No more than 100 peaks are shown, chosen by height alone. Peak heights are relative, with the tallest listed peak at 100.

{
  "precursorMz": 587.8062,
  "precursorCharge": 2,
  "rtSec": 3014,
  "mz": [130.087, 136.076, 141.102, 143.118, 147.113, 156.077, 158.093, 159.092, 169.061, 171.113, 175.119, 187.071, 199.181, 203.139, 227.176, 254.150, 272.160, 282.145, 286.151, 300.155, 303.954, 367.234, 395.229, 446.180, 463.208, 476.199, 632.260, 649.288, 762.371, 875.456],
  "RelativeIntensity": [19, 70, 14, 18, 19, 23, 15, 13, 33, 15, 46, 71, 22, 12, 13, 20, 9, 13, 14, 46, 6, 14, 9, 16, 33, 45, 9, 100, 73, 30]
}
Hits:
#1 EGLLLWC[+57.0215]QR, probability 0.99
Modified residues: carbamidomethylation on C7; Calculated mass: 1173.5965 Da; Precursor mass error: +1.2 ppm; Matched intensity: 71%; Backbone bonds with an ion: 6 of 8; Measured neutral mass: 1173.598 Da; Residues the ladder does not order: E1-G2, C7-Q8
Fragment matches: 143.118 is GL-CO internal | 158.093 is y1-NH3 | 159.092 is imm W | 169.061 is b2-H2O | 171.113 is GL internal | 175.119 is y1 | 187.071 is b2 | 199.181 is LL-CO internal | 227.176 is LL internal | 272.160 is a3 | 282.145 is b3-H2O | 286.151 is y2-NH3 | 300.155 is b3 | 395.229 is b4-H2O | 446.180 is y3-NH3 | 463.208 is y3 | 632.260 is y4-NH3 | 649.288 is y4 | 762.371 is y5 | 875.456 is y6

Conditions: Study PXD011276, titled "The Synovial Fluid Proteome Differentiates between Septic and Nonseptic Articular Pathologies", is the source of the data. The material is from Equus caballus. Synovial fluid treated with hyaluronidase, low-abundance proteins enriched with ProteoMiner beads, on-bead trypsin digestion with RapiGest; nano-LC C18 2 h gradient, Q Exactive HF positive DDA top12 HCD; Progenesis QI label-free quantification. The sample: material: synovial fluid; health: osteoarthritis; extract: ProteoMiner low-abundance protein enrichment, on-bead tryptic digest. The enzyme used for digestion was trypsin.